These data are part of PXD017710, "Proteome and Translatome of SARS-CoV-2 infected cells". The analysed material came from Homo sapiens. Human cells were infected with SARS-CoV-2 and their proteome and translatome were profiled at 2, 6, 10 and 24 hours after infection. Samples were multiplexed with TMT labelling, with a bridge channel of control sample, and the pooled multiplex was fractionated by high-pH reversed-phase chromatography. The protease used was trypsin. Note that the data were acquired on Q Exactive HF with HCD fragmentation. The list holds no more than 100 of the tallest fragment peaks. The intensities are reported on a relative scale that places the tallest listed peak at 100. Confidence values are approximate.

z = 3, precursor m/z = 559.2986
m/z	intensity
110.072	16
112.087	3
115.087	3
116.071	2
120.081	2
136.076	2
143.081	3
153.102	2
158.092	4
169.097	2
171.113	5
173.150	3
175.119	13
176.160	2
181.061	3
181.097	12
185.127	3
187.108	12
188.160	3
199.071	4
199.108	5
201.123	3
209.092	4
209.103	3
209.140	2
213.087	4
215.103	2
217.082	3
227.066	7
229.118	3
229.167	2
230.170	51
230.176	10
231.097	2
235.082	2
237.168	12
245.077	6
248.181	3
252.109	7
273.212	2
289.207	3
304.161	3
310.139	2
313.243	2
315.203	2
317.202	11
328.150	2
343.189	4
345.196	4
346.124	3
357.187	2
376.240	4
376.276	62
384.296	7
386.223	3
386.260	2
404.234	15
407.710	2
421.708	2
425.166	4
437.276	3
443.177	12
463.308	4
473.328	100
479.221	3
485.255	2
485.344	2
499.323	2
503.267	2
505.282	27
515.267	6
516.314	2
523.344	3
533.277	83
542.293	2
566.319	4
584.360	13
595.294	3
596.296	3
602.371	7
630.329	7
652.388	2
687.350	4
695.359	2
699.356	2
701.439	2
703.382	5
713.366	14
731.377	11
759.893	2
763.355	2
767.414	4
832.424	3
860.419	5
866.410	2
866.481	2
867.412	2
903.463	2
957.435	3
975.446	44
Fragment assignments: 376.276 = y1 +K[TMT6plex] | 473.328 = y2 +P | 237.168 = y2++ | 602.371 = y3 +E | 701.439 = y4 +V | 317.202 = b1 +[TMT6plex]-S | 404.234 = b2 +S | 533.277 = b3 +E | 630.329 = b4 +P | 731.377 = b5 +T | 860.419 = b6 +E | 975.446 = b7 +D | 584.360 = y3-H2O | 386.223 = b2-H2O | 515.267 = b3-H2O | 713.366 = b5-H2O | 957.435 = b7-H2O | 289.207 = a1 | 376.240 = a2 | 505.282 = a3 | 703.382 = a5 | 832.424 = a6 | 171.113 = int PT-CO | 181.097 = int PT-H2O | 187.108 = int DV-CO | 199.071 = int SE-H2O | 199.108 = int PT | 201.123 = int VE-CO | 213.087 = int TE-H2O | 215.103 = int DV | 217.082 = int SE | 227.066 = int ED-H2O | 229.118 = int VE | 231.097 = int TE | 245.077 = int ED | 310.139 = int EPT-H2O | 328.150 = int EPT | 346.124 = int TED | 443.177 = int PTED | 230.170 = tag ion
Best match: [TMT6plex]-SSEPTEDVEPK[TMT6plex] (confidence 99%)
Elemental formula: C66[13C]8H120N14[15N]2O27
Monoisotopic mass: 1674.8718 Da
Mass error: +1.3 ppm
Matched intensity: 75%
Bonds covered: 10 of 10
Protein match: Trans-Golgi network integral membrane protein 2 (TGOLN2, O43493)
Position in protein: 314-324
Organism: Homo sapiens
Neutral mass: 1674.874 Da